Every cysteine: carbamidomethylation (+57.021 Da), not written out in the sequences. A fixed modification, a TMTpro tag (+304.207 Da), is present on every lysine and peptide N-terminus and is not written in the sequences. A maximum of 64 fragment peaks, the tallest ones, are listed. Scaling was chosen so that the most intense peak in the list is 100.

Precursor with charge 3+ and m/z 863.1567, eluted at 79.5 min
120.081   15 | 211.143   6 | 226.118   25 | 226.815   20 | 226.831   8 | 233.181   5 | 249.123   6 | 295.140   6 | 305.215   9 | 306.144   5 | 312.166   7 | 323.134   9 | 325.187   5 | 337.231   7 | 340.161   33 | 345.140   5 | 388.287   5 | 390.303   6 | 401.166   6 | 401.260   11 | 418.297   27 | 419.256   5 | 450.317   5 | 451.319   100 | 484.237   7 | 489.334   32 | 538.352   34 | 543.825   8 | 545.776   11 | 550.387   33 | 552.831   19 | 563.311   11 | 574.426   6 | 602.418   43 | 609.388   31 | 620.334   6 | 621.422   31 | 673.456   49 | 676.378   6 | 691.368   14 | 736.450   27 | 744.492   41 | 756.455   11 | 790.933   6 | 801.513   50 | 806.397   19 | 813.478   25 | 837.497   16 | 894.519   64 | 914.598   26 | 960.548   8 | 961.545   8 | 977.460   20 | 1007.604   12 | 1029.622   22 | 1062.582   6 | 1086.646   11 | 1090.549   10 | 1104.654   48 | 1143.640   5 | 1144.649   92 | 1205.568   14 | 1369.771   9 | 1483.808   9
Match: IAIAAGIDDPQNPIGTDAVK
Confidence in the match: 0.99
PTMs: only the fixed ones; Molecular formula: C102[13C]14H193N25[15N]4O36; Precursor mass error: -1.2 ppm; Share of listed intensity explained: 71%
Ion assignments: y(1) = 451.32 | y(2) = 550.39 | y(3) = 621.42 | y(4) = 736.45 | y(5) = 837.50 | y(5)^2 = 419.26 | y(6) = 894.52 | y(7) = 1007.60 | y(8) = 1104.65 | y(8)^2 = 552.83 | b(1) = 418.30 | b(2) = 489.33 | b(3) = 602.42 | b(4) = 673.46 | b(5) = 744.49 | b(6) = 801.51 | b(7) = 914.60 | b(8) = 1029.62 | b(9) = 1144.65 | b(11) = 1369.77 | b(12) = 1483.81 | y(8)-H2O = 1086.65 | y(8)-H2O^2 = 543.83 | a(1) = 390.30 | a(3) = 574.43 | internal-PI = 211.14 | internal-PQ = 226.12 | internal-NPI = 325.19 | internal-PQN = 340.16 | internal-GTDA = 345.14 | internal-GIDD = 401.17 | internal-PIGTD = 484.24 | intact tag = 305.22

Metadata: The proteins underwent trypsin digestion. The mass spectrometer was Orbitrap Fusion Lumos.